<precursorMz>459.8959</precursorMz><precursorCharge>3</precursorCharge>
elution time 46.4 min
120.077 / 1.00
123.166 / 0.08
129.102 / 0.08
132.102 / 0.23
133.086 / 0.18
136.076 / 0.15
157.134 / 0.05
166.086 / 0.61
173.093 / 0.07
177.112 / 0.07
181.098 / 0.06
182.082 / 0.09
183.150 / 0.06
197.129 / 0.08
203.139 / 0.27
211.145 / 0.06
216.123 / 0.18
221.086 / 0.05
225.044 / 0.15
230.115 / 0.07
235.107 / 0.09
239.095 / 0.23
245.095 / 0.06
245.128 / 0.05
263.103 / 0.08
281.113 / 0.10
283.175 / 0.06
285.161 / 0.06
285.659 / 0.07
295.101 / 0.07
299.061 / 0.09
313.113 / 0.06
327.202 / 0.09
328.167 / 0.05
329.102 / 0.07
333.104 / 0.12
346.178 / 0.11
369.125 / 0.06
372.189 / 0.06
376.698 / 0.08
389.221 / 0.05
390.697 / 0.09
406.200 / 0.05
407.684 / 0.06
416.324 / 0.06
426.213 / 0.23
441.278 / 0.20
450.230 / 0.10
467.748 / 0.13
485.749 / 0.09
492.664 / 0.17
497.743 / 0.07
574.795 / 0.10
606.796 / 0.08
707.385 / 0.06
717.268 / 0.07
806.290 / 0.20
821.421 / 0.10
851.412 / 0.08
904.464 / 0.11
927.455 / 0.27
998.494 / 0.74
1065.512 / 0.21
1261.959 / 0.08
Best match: FPM[Oxidation]HREIAVDF 0.99
Elemental formula: C63H92N16O17S | Calculated mass: 1376.6547 Da | Precursor mass error: +8.1 ppm | Backbone bonds with an ion: 6 of 10 | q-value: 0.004 | Protein: tRNA (adenine(37)-N6)-methyltransferase (TRMO, Q9BU70) | Organism: Homo sapiens | Neutral mass: 1376.666 Da | Order not shown by the fragments: F1-P2, M3-E6
Annotated peaks: 998.494 b8 | 166.086 y1 | 927.455 b7 | 281.113 y2 | 606.796 b10++ | 263.103 y2-H2O | 407.684 b6++ | 245.128 b2 | 328.167 b3-CH4SO

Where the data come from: Taxonomy: Homo sapiens. Experimental condition: strain: C1R.B*35:01; material: B-lymphoblastoid cells; genotype: transfected with HLA-B*35:01; treatment: uninfected; extract: HLA class I peptides immunopurified with W6/32 antibody; fraction: pool 5. No protease was used to prepare these peptides. Spectrometer: Q Exactive.